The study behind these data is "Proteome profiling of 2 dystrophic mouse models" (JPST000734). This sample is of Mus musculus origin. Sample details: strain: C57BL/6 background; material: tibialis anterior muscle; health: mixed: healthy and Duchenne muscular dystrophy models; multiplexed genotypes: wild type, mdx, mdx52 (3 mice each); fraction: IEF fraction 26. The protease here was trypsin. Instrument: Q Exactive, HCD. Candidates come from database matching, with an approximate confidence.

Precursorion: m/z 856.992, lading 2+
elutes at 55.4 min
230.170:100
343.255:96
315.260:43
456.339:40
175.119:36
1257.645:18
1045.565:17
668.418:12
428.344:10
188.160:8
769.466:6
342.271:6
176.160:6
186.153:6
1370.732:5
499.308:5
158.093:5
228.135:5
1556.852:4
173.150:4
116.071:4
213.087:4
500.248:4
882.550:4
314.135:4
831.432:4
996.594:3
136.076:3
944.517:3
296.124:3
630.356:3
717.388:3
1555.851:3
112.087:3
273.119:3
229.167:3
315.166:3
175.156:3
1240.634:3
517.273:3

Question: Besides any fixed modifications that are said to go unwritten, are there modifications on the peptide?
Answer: Yes, it bears a TMT 6/10/11-plex tag on the N-terminus.

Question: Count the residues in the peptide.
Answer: 13 residues in total.

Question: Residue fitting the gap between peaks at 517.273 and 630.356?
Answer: The spacing of 113.083 matches leucine or isoleucine (L/I), whose residue mass is 113.084.

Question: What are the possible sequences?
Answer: [TMT6plex]-LLPDTINSINLDR (0.99)

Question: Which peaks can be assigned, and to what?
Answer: 112.09 imm. R-17, 158.09 y1-17, 175.12 y1, 213.09 internal PD, 228.14 internal IN, 230.17 tag ion, 273.12 y2-17, 296.12 internal PDT-18, 314.14 internal PDT, 315.17 internal INS, 315.26 a1, 343.26 b1, 428.34 a2, 456.34 b2, 500.25 y4-17, 517.27 y4, 630.36 y5, 668.42 b4, 717.39 y6, 769.47 b5, 831.43 y7, 882.55 b6, 944.52 y8, 996.59 b7, 1045.57 y9, 1257.65 y11, 1370.73 y12